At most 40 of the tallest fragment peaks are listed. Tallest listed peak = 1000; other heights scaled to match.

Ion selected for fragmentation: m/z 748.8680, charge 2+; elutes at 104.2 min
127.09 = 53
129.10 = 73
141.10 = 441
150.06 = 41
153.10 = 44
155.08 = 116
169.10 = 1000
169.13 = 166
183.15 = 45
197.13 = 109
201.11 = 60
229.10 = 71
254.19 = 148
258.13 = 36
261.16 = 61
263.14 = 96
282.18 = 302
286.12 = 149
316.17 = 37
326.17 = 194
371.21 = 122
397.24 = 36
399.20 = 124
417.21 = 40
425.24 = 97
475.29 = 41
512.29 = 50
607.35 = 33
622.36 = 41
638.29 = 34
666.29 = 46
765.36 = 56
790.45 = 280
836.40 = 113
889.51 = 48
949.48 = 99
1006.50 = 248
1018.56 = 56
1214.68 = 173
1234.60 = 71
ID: KYDC[+57.0215]VVAIGPMIM, 99%
Mods: carbamidomethylation on C4 | Elemental formula: C66H109N15O18S3 | Monoisotopic mass: 1495.7237 Da | Precursor error: -1.5 ppm | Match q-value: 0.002 | Observed mass: 1495.721 Da
Fragment ions: 150.06 = y1 | 263.14 = y2 | 638.29 = a5 | 666.29 = b5 | 765.36 = b6 | 836.40 = b7 | 949.48 = b8 | 1006.50 = b9 | 1234.60 = b11

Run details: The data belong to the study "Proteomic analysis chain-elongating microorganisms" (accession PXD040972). A chain-elongating enrichment culture dominated by Clostridium kluyveri was grown in batch bioreactors with ethanol as the only substrate (or with added acetate or butyrate) to test whether the catabolic stoichiometry shifts, for example to direct ethanol-to-hexanoate conversion. Whole-cell shotgun proteomics compared biomass from the inoculum with samples taken at the start of later metabolic phases of the ethanol-only batch, each injected in technical replicate. Recorded for this sample: organism: Clostridium kluyveri-dominated enrichment culture; material: cell pellet; medium: mineral medium. Enzyme: trypsin. Peptides were fragmented with HCD and the spectra were recorded on Q Exactive.